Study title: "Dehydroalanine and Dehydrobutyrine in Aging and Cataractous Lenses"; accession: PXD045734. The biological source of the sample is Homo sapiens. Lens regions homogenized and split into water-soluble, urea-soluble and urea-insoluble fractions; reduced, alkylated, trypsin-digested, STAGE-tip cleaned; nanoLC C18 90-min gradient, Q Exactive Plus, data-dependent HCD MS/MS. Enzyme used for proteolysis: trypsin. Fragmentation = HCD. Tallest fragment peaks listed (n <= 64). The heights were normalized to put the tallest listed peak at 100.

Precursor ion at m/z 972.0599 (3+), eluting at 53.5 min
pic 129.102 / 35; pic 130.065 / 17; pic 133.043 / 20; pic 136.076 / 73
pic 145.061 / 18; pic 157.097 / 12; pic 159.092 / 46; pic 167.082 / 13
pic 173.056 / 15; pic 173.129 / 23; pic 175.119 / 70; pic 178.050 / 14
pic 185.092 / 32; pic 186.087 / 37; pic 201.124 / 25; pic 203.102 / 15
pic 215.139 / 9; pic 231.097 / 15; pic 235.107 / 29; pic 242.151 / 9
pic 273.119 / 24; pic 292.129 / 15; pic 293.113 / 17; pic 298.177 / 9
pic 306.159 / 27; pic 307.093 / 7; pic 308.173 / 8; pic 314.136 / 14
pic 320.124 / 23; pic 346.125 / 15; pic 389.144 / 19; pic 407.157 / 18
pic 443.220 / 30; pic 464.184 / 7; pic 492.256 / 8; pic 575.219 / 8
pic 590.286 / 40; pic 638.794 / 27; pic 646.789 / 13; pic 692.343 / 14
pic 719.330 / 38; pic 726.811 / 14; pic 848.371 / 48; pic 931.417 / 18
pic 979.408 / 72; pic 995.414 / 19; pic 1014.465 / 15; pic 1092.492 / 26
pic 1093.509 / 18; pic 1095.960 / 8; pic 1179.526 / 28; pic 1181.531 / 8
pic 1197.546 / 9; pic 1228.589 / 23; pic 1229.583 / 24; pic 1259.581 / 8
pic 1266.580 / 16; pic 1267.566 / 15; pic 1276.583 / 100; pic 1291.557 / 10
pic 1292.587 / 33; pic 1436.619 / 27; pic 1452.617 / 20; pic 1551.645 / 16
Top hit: GDFSGQM(ox)YETTEDC(cam)PSIMEQ(deam)FHMR selected as M+1
Est. probability: 85%
Alternatives: none in contention
Modifications: oxidation on M7, carbamidomethylation on C14 and deamidation on Q20 | Elemental formula: C121H177N31O45S4 | Calculated monoisotopic mass: 2912.1398 Da | Share of listed intensity explained: 69% | Cleavages seen: 16 of 23 | Organism: Homo sapiens | Neutral mass: 2913.158 Da (M+1 peak)
Fragment assignments: imm C(cam) = 133.043, imm Y = 136.076, a2 = 145.061, int PS-CO = 157.097, int PS-H2O = 167.082, b2 = 173.056, int SI-CO = 173.129, y1 = 175.119, int PS = 185.092, int GQ = 186.087, int SI = 201.124, int TT = 203.102, int ET = 231.097, int FS = 235.107, int SGQ = 273.119, a3 = 292.129, int YE = 293.113, int PSI = 298.177, y2 = 306.159, b3 = 320.124, int TED = 346.125, b4-H2O = 389.144, b4 = 407.157, y3 = 443.220, b5 = 464.184, y4 = 590.286, y10²⁺ = 638.794, y5 = 719.330, y6 = 848.371, y7 = 979.408, y8 = 1092.492, y9 = 1179.526, y10 = 1276.583, y11 = 1436.619, y12 = 1551.645